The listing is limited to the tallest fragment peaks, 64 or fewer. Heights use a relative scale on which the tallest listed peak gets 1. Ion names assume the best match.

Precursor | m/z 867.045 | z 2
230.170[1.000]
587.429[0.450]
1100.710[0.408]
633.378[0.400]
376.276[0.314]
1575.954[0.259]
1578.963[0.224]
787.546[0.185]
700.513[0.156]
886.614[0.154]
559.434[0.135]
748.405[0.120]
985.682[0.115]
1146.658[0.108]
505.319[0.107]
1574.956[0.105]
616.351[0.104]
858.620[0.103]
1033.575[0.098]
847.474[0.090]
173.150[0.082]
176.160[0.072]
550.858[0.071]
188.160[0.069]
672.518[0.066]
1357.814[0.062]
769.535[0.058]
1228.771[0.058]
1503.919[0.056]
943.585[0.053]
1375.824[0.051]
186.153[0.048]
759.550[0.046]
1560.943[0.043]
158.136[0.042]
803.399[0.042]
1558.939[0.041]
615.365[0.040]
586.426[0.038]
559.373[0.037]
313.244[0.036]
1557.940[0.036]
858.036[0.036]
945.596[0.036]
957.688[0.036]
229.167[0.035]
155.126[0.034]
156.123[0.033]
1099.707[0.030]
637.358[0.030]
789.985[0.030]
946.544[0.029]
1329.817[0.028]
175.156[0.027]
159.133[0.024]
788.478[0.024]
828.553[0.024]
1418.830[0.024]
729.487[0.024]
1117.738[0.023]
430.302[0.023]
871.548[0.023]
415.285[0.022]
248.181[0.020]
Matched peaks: 376.276 y1 +K[+229.1629], 505.319 y2 +E, 633.378 y3 +Q, 748.405 y4 +D, 847.474 y5 +V, 946.544 y6 +V, 1033.575 y7 +S, 1146.658 y8 +L, 587.429 b1 +[+229.1629]-K[+229.1629], 700.513 b2 +L, 787.546 b3 +S, 886.614 b4 +V, 985.682 b5 +V, 1100.710 b6 +D, 550.858 b6^2, 1228.771 b7 +Q, 1357.814 b8 +E, 615.365 y3-H2O, 616.351 y3-NH3, 769.535 b3-H2O, 559.434 a1, 672.518 a2, 759.550 a3, 858.620 a4, 957.688 a5, 1329.817 a8, 858.036 prec-H2O^2, 230.170 intact tag
ID: [+229.1629]-K[+229.1629]LSVVDQEK[+229.1629]
Confidence: very strong
Modifications: a TMT 6/10/11-plex tag on the N-terminus, a TMT 6/10/11-plex tag on K1 and a TMT 6/10/11-plex tag on K9
Chemical formula: C69[13C]12H140N15[15N]3O22
Neutral mass: 1732.075 Da

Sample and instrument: Source species: Mus musculus. Recorded for this sample: material: skeletal muscle. Peptides were generated by digestion with trypsin. Instrument used: Q Exactive HF.